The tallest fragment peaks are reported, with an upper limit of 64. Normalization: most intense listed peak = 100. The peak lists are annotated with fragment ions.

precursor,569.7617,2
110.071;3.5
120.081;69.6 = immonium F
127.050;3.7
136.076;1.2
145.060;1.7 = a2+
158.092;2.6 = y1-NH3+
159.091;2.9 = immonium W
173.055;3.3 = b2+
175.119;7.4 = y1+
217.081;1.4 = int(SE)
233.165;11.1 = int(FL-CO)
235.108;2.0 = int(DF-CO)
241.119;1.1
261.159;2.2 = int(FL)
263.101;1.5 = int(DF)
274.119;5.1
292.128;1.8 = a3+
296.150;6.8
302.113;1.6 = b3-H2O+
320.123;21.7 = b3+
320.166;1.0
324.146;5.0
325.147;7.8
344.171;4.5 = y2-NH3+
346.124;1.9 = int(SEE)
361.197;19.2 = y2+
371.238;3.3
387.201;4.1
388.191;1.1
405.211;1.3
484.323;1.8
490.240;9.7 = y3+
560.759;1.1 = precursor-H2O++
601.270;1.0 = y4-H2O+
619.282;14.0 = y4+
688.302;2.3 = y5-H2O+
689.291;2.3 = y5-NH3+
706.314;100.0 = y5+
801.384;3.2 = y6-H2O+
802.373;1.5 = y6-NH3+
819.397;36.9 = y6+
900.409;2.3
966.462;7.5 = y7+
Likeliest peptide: GDFLSEEWR
Estimated confidence: 99%
Modified residues: none | Formula: C51H71N13O17 | Precursor mass error: -0.2 ppm | Backbone bonds with an ion: 7 of 8 | Measured neutral mass: 1137.509 Da

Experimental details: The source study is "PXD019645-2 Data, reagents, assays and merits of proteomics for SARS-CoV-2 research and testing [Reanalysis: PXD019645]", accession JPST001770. Digestion enzyme: trypsin. Acquisition was done on Orbitrap Fusion Lumos.